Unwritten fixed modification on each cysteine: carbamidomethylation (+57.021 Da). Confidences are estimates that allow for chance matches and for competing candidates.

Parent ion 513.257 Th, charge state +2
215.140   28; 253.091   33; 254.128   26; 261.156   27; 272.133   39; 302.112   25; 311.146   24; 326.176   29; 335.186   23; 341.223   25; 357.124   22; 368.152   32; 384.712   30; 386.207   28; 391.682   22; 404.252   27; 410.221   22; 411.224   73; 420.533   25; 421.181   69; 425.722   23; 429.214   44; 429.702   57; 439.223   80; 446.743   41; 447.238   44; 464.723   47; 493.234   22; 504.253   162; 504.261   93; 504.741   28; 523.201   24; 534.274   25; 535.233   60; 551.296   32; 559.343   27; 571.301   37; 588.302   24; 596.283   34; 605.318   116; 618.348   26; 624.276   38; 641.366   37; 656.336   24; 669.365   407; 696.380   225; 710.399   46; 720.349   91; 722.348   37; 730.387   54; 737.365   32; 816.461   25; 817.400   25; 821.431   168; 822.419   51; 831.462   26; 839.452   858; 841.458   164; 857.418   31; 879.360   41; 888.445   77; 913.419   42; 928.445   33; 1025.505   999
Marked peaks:
605.318,y4
857.418,y6
429.214,y6^2+
928.445,y7
464.723,y7^2+
421.181,b4
720.349,b6
588.302,y4-NH3
504.253,prec-H2O^2+
504.741,prec-NH3^2+
What it could be:
1. PAHDWIMR | 0.30

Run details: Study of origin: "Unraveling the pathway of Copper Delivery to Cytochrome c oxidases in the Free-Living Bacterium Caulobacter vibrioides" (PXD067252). Sample source (organism): Caulobacter vibrioides NA1000. Sample details: strain: NA1000; material: whole cells. Digest: trypsin. Acquired on timsTOF Pro.